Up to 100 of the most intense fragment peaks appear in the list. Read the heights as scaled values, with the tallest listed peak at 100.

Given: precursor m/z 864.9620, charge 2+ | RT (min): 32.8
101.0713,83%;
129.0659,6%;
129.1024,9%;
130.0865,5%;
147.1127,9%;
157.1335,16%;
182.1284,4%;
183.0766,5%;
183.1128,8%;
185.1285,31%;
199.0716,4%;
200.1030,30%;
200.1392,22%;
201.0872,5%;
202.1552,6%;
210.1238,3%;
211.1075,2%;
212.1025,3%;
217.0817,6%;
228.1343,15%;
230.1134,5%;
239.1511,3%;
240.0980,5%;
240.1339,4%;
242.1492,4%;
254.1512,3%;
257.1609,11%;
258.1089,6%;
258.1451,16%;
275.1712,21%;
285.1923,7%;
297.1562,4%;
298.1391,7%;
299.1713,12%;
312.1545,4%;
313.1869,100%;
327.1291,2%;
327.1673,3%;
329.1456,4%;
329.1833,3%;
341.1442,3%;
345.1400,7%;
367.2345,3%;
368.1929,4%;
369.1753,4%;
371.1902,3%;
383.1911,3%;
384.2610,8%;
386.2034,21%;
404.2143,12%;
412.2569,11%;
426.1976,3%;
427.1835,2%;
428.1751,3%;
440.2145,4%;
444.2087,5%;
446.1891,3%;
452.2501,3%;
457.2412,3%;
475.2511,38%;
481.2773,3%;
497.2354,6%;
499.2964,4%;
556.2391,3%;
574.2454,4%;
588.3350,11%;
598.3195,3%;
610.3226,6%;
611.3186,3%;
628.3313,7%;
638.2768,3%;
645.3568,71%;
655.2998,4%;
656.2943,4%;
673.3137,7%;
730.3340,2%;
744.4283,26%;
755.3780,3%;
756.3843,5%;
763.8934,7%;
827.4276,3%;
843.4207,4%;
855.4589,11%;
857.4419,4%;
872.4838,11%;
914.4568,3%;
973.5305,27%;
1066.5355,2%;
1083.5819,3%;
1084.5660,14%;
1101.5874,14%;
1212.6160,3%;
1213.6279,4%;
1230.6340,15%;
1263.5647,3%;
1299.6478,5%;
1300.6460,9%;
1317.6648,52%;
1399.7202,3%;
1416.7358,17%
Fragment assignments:
  147.1127 y1 +K
  275.1712 y2 +Q
  404.2143 y3 +E
  475.2511 y4 +A
  588.3350 y5 +L
  645.3568 y6 +G
  744.4283 y7 +V
  872.4838 y8 +Q
  973.5305 y9 +T
  1101.5874 y10 +Q
  1230.6340 y11 +E
  1317.6648 y12 +S
  1416.7358 y13 +V
  185.1285 b2 +IA
  313.1869 b3 +Q
  412.2569 b4 +V
  628.3313 b6 +SE
  756.3843 b7 +Q
  857.4419 b8 +T
  1084.5660 b10 +QV
  129.1024 y1-18
  130.0865 y1-17
  257.1609 y2-18
  258.1451 y2-17
  386.2034 y3-18
  457.2412 y4-18
  855.4589 y8-17
  1083.5819 y10-18
  1212.6160 y11-18
  1299.6478 y12-18
  1300.6460 y12-17
  763.8934 y14-18^2+
  481.2773 b5-18
  610.3226 b6-18
  157.1335 a2
  285.1923 a3
  384.2610 a4
  183.0766 int AE-18
  199.0716 int SE-18
  200.1030 int AQ
  200.1392 int QV-28
  201.0872 int AE
  212.1025 int QT-18
  217.0817 int SE
  228.1343 int QV
  230.1134 int QT
  240.0980 int EQ-18
  242.1492 int GLA
  258.1089 int EQ
  299.1713 int AQV
  327.1291 int SEQ-18
  329.1456 int AEQ
  329.1833 int TQV
  345.1400 int SEQ
  371.1902 int GLAE
  444.2087 int QVSE
  446.1891 int SEQT
  101.0713 Q immonium
  1213.6279 y11-18 isotope
Call: IAQVSEQTQVGLAEQK
Probability correct: 99%
Elemental formula: C73H125N21O27
Precursor mass error: +2.4 ppm
Matched intensity: 85%
Cleavages seen: 14 of 15
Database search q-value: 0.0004
Order not fixed by the main ion series: I1-A2

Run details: The material is from Drosophila melanogaster. Sample conditions: strain: w1118; material: ovary; genotype: wild type (control); time: 3-5 days old; treatment: Nxf3 immunoprecipitation; extract: anti-Nxf3 immunoprecipitate, on-bead trypsin digest. Proteolysis was carried out with trypsin. The measurements used Q Exactive HF as the mass spectrometer and HCD for fragmentation.